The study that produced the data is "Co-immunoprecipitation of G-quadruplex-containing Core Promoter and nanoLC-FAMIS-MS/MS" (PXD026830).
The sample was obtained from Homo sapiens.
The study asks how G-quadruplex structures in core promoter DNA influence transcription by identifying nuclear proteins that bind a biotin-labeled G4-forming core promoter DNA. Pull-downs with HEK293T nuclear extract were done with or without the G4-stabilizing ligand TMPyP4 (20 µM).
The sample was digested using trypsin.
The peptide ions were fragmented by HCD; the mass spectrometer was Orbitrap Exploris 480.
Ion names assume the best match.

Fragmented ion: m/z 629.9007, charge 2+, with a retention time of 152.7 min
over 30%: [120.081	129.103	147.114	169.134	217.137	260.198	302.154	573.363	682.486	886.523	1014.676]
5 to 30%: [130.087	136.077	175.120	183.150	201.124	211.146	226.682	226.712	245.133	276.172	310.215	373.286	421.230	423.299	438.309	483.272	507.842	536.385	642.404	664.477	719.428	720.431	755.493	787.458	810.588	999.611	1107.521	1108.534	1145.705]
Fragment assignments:
147.114 y1 +K
260.198 y2 +L
373.286 y3 +L
682.486 y6 +PLV
810.588 y7 +K
1014.676 y9 +GF
507.842 y9^2
573.363 y10^2 +M
245.133 b2 +LM
302.154 b3 +G
787.458 b7
886.523 b8 +V
999.611 b9 +L
129.103 y1-H2O
130.087 y1-NH3
217.137 a2
183.150 PL-CO internal
211.146 PL internal
276.172 FK internal
310.215 PLV internal
423.299 PLVL internal
438.309 KPLV internal
536.385 PLVLL internal
120.081 immonium F
Sequence: LMGFKPLVLLK
P(correct): 99%
Not ruled out: none close
Elemental formula: C62H107N13O12S; Theoretical neutral mass: 1257.7883 Da; Intensity explained: 73%; Cleavages seen: 9 of 10; Precursor neutral mass: 1257.787 Da; Termini: one end was not made by the enzyme